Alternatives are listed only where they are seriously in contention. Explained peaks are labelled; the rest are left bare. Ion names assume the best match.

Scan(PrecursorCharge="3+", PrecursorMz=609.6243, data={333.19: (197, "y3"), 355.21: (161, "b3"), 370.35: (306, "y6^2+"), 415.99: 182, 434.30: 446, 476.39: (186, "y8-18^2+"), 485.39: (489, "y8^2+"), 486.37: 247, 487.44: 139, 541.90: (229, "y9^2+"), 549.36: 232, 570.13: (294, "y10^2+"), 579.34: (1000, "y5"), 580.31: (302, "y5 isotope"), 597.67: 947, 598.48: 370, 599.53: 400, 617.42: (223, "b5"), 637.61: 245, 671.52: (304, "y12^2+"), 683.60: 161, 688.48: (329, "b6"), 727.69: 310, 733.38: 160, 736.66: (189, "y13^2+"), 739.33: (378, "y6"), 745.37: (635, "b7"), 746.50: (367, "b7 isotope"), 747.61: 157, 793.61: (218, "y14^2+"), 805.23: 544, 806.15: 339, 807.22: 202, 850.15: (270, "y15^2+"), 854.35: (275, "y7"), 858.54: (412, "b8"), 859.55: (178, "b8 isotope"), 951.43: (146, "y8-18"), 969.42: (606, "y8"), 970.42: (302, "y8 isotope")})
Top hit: KLLMMAGIDDC(+57.02)YT(-18.01)SAR 0.60; alternatively KLLMMAGIDD(-18.01)C(+57.02)YTSAR 0.15; alternatively other 0.25
Too few site-determining ions to place the modification firmly.
Neutral mass: 1825.851 Da

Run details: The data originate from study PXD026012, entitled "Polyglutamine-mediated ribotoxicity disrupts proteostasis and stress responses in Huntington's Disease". Organisms in this study: Homo sapiens and Mus musculus. Sample details: method: CID, ion trap MS/MS peak list (MaxQuant). Enzyme used for proteolysis: trypsin. The fragment scans are low resolution (about ±0.5 m/z).